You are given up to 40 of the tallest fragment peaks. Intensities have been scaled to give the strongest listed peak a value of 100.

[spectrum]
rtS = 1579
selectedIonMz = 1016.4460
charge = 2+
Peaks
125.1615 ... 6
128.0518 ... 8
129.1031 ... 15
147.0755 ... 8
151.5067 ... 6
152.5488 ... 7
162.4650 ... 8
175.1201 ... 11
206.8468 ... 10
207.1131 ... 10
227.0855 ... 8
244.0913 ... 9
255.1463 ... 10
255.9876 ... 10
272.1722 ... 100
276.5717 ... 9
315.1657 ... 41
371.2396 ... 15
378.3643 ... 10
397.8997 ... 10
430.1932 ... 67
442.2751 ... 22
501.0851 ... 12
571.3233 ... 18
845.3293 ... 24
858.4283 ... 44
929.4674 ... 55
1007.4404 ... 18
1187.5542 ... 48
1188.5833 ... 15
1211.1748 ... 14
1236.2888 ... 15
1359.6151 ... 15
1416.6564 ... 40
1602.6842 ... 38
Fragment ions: y1 = 175.12 | int. GEG = 244.09 | y2-NH3 = 255.15 | y2 = 272.17 | b3 = 315.17 | y3 = 371.24 | b4 = 430.19 | y4 = 442.28 | y5 = 571.32 | b9 = 845.33 | y8 = 858.43 | y9 = 929.47 | prec-H2O++ = 1007.44 | y11 = 1187.55 | y13 = 1359.62 | y16 = 1602.68
Candidate sequences: {"KAN[+0.9840]DGEGGDEEAGTEEAVPR": 0.99}
Elemental formula: C80H126N24O38
Monoisotopic mass: 2030.8665 Da
Mass error: +5.4 ppm
Matched intensity: 70%
Protein match: Cdc42 effector protein 4 (CDC42EP4, Q9H3Q1)
Protein positions: 146-165
Protein's organism: Homo sapiens
Observed mass: 2030.877 Da

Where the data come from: In terms of species, the sample is from Homo sapiens. Digestion of the proteins employed trypsin. MS/MS fragmentation: HCD.